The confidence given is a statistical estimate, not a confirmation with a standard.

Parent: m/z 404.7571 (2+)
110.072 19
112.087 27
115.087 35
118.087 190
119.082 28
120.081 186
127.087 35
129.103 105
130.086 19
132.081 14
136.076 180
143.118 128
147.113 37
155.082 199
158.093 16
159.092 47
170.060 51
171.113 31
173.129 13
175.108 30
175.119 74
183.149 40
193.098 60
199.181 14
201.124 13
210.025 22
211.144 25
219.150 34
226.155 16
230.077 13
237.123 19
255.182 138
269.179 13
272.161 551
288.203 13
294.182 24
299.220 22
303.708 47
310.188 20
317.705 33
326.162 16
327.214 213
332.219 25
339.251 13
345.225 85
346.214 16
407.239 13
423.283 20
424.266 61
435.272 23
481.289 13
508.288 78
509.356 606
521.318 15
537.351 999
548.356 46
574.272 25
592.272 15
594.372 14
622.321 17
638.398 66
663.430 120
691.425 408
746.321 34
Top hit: GIRPLPGV
Est. probability: 0.98
Mods: none | Formula: C37H65N11O9 | Monoisotopic mass: 807.4967 Da | Precursor error: +3.7 ppm | Share of listed intensity explained: 70% | Backbone bonds with an ion: 6 of 7 | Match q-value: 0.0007 | Protein match: 2-iminobutanoate/2-iminopropanoate deaminase-like isoform X1 (LOC116288938, A0A6P8H5L8) | Measured neutral mass: 807.500 Da | Peptide ends: one end was not made by the enzyme
Assigned peaks:
110.072 19 unassigned
112.087 27 imm R-NH3
115.087 35 unassigned
118.087 190 y1
119.082 28 unassigned
120.081 186 unassigned
127.087 35 internal PG-CO
129.103 105 unassigned
130.086 19 unassigned
132.081 14 unassigned
136.076 180 unassigned
143.118 128 a2
147.113 37 unassigned
155.082 199 internal PG
158.093 16 unassigned
159.092 47 unassigned
170.060 51 unassigned
171.113 31 b2
173.129 13 unassigned
175.108 30 y2
175.119 74 unassigned
183.149 40 internal PL-CO
193.098 60 unassigned
199.181 14 unassigned
201.124 13 unassigned
210.025 22 unassigned
211.144 25 internal PL
219.150 34 unassigned
226.155 16 unassigned
230.077 13 unassigned
237.123 19 unassigned
255.182 138 unassigned
269.179 13 b5²⁺
272.161 551 y3
288.203 13 unassigned
294.182 24 unassigned
299.220 22 a3
303.708 47 unassigned
310.188 20 b3-NH3
317.705 33 b6²⁺
326.162 16 unassigned
327.214 213 b3
332.219 25 unassigned
339.251 13 unassigned
345.225 85 unassigned
346.214 16 b7²⁺
407.239 13 b4-NH3
423.283 20 unassigned
424.266 61 b4
435.272 23 unassigned
481.289 13 unassigned
508.288 78 unassigned
509.356 606 a5
521.318 15 unassigned
537.351 999 b5
548.356 46 unassigned
574.272 25 unassigned
592.272 15 unassigned
594.372 14 unassigned
622.321 17 unassigned
638.398 66 y6
663.430 120 a7
691.425 408 b7
746.321 34 unassigned

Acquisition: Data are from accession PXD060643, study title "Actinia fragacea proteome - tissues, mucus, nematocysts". The material is from Actinia fragacea. Enzyme: trypsin. The peptide ions were fragmented by HCD; the mass spectrometer was Q Exactive HF.